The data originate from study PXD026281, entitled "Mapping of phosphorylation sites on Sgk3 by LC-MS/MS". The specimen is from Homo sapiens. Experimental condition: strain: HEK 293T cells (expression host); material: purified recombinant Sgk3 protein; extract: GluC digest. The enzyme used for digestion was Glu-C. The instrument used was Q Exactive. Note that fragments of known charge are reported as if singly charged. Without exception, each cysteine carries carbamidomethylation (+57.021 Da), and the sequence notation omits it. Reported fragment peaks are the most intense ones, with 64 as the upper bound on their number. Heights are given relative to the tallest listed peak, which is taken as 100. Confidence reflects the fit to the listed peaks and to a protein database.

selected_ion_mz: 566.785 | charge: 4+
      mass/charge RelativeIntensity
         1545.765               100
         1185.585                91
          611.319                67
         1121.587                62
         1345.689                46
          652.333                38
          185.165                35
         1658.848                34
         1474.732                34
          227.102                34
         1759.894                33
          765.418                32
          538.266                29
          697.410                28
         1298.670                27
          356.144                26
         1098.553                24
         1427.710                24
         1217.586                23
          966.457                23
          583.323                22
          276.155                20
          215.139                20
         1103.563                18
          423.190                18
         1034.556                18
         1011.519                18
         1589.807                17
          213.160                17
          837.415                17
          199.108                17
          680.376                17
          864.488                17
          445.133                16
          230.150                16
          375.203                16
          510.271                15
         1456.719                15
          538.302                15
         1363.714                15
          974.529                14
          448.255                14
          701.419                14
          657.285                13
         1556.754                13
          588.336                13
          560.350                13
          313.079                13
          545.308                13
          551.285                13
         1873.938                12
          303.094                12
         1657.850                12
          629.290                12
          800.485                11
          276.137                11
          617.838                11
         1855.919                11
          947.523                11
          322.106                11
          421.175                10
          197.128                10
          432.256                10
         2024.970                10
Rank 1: TKAFYPEEISSM[+15.9949]VLTKM[+15.9949]KE
Reliability: firm, 99%
Chemical formula: C100H162N22O33S2 | Calculated mass: 2263.1116 Da | Backbone bonds with an ion: 15 of 18 | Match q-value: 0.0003 | Species: Homo sapiens | Measured neutral mass: 2263.111 Da
Labelled peaks: {"b2": 230.150, "y2": 276.155, "internal SSM[+15.9949]": 322.106, "internal PEE": 356.144, "internal SSM[+15.9949]V": 421.175, "y3": 423.190, "b4": 448.255, "internal KAFY": 510.271, "y4": 551.285, "a5": 583.323, "y5-CH4SO": 588.336, "b5": 611.319, "y5": 652.333, "y6-CH4SO": 701.419, "y6": 765.418, "y7-CH4SO": 800.485, "b7": 837.415, "y7": 864.488, "y8-CH4SO": 947.523, "b8": 966.457, "y8": 1011.519, "y9-CH4SO": 1034.556, "y9": 1098.553, "y10-CH4SO": 1121.587, "y10": 1185.585, "y11": 1298.670, "y12-CH4SO": 1363.714, "y12": 1427.710, "y13": 1556.754, "y14-CH4SO": 1589.807}